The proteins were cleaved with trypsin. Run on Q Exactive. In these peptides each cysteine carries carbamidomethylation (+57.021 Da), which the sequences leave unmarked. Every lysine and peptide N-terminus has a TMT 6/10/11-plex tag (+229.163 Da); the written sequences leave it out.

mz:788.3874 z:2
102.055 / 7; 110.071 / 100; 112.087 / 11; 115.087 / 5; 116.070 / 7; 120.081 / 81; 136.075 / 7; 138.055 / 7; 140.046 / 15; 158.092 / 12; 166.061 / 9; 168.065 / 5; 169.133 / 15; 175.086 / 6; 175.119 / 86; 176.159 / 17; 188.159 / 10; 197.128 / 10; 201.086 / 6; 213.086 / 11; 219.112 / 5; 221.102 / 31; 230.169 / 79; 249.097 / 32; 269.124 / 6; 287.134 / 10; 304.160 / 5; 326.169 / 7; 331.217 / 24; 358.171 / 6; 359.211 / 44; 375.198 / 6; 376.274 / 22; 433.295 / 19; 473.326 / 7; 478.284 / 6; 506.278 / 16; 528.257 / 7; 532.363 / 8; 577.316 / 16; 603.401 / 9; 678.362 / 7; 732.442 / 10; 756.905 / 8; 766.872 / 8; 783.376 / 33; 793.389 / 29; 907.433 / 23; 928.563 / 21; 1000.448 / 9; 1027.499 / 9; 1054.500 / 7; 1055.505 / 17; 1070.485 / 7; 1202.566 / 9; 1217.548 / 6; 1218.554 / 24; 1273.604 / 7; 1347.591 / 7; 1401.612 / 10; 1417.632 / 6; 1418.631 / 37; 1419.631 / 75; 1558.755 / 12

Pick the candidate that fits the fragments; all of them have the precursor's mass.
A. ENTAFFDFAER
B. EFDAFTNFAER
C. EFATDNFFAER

C - EFATDNFFAER. How many b and y ions does each candidate match? 6 for A, 8 for B and 13 for C.

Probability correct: 99%
Fragment matches: Imm-E = 102.055; Imm-R-NH3 = 112.087; Imm-F = 120.081; y1-NH3 = 158.092; y1 = 175.119; tag ion = 230.169; y2-NH3 = 287.134; y2 = 304.160; a1 = 331.217; y3-NH3 = 358.171; b1 = 359.211; y3 = 375.198; a2 = 478.284; b2 = 506.278; b3 = 577.316; b4 = 678.362; y6 = 783.376; b5 = 793.389; b6 = 907.433; b7 = 1054.500; y9 = 1070.485; y10 = 1217.548